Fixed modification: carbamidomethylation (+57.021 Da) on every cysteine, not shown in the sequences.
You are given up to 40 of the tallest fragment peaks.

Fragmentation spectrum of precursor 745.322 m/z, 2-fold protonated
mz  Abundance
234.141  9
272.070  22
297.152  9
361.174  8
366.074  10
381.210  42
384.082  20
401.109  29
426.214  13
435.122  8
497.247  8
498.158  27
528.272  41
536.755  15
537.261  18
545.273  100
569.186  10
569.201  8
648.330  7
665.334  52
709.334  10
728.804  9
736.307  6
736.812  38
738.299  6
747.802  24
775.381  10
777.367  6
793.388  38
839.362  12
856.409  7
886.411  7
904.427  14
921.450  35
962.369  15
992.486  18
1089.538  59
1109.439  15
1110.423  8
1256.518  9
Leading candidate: CQ(-nh3)EPAQQHFFSK (confidence 75%)
Peak annotations:
* 545.273 = y9²⁺
* 1089.538 = y9
* 665.334 = y5
* 381.210 = y3
* 528.272 = y4
* 793.388 = y6
* 736.812 = prec-NH3²⁺
* 921.450 = y7
* 401.109 = b3
* 498.158 = b4
* 272.070 = b2
* 384.082 = b3-NH3
* 992.486 = y8
* 537.261 = y9-NH3²⁺ isotope
* 536.755 = y9-NH3²⁺
* 1109.439 = b9
* 962.369 = b8
* 904.427 = y7-NH3
* 709.334 = PAQQHF internal
* 775.381 = y6-H2O
* 234.141 = y2
* 297.152 = PAQ internal
* 1256.518 = b10
* 569.201 = b5

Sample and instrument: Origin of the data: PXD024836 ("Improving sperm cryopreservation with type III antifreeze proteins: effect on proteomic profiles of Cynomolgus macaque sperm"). Recorded for this sample: organism: Macaca fascicularis; material: sperm. Digested with trypsin. MS used: timsTOF Pro.